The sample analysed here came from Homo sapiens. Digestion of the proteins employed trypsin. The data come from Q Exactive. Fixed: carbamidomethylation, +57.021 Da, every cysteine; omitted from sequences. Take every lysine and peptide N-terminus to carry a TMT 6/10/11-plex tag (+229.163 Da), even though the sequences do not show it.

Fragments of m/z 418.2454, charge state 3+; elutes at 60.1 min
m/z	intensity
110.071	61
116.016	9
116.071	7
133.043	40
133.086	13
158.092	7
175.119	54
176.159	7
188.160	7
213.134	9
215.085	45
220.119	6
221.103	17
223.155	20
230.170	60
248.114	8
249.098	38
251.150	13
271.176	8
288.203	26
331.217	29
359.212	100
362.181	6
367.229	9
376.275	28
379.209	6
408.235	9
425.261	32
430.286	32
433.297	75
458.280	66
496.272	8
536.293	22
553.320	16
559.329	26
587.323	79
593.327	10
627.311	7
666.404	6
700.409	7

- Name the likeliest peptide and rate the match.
  EVELQHIR
Posterior probability: 95%

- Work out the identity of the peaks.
  110.071  Imm-H
158.092  y1-NH3
175.119  y1
213.134  y3(2+)
223.155  internal HI-CO
230.170  cleaved tag
251.150  internal HI
271.176  y2-NH3
288.203  y2
331.217  a1
359.212  b1
379.209  internal LQH
408.235  y3-NH3
425.261  y3
430.286  a2
458.280  b2
536.293  y4-NH3
553.320  y4
559.329  a3
587.323  b3
666.404  y5
700.409  b4

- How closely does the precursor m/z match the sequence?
  By calculation the m/z is 418.2452, which means an error of +0.4 ppm.

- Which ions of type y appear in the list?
  y1, y2, y3, y4 and y5.

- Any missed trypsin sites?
  Missed cleavages: none.